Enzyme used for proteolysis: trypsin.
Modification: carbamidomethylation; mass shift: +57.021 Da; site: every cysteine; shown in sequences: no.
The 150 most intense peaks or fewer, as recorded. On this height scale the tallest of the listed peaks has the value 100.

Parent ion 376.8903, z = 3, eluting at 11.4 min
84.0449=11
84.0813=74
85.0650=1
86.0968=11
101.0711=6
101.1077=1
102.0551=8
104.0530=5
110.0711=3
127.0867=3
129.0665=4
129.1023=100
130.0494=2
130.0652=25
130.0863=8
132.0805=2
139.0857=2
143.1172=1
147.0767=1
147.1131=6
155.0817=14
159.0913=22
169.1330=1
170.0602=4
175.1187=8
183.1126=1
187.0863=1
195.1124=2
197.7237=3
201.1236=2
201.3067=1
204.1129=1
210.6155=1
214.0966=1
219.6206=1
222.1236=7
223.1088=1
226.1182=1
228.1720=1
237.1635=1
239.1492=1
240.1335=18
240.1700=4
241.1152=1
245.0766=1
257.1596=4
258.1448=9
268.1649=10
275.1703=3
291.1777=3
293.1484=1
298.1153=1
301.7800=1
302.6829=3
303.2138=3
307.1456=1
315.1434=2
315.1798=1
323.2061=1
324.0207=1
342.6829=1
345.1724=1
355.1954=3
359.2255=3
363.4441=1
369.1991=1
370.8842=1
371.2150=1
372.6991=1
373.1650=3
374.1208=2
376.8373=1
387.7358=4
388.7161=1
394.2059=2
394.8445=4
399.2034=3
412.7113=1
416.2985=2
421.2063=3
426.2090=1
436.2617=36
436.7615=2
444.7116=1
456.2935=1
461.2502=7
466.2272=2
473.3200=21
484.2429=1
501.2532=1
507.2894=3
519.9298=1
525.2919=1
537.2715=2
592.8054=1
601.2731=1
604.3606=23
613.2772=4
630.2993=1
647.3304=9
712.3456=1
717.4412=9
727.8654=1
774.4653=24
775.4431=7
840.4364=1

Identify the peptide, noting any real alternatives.
1) EKPGLMGLKR [high, 99%]

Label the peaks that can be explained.
175.1187 y1+ | 303.2138 y2+ | 416.2985 y3+ | 473.3200 y4+ | 237.1635 y4++ | 604.3606 y5+ | 302.6829 y5++ | 717.4412 y6+ | 359.2255 y6++ | 774.4653 y7+ | 387.7358 y7++ | 436.2617 y8++ | 291.1777 y8+++ | 258.1448 b2+ | 355.1954 b3+ | 456.2935 y4-NH3+ | 240.1335 b2-H2O+ | 241.1152 b2-NH3+ | 394.2059 b4-H2O+ | 507.2894 b5-H2O+ | 102.0551 a1+ | 370.8842 prec-H2O+++ | 371.2150 prec-NH3+++ | 268.1649 int. PGL | 399.2034 int. PGLM | 84.0449 Imm-E-H2O | 84.0813 Imm-K-NH3 | 86.0968 Imm-L/I | 101.1077 Imm-K | 104.0530 Imm-M | 436.7615 y8++ M+1